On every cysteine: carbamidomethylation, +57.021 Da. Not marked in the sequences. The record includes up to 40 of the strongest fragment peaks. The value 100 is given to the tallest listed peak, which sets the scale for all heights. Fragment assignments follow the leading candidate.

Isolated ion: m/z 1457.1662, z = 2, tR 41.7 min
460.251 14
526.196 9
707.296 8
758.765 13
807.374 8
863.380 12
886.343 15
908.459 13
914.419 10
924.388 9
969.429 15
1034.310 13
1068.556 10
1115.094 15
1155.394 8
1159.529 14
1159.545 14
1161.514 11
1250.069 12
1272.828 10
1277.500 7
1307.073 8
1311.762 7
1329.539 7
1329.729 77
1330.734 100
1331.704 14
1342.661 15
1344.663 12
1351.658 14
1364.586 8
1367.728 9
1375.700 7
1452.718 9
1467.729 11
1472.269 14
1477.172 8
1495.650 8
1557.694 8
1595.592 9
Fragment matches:
- y4, 460.251
- b6, 707.296
- b8, 969.429
- y10, 1159.529
- y20-NH3++, 1159.545
- b11, 1329.539
Putative peptide: FQDTSQYVCAELQALEQEQGQIDGR, 0.60; else something else, 0.40
Measured neutral mass: 2912.318 Da

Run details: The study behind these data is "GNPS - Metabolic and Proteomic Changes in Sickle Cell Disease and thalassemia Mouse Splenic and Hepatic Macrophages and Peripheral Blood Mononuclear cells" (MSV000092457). organism=Mus musculus. Conditions of this sample: material: spleen macrophages; health: beta-thalassemia; genotype: Hbbth3/+ (heterozygous beta1/beta2 globin deletion). Proteolysis was carried out with trypsin. Run on timsTOF Pro 2.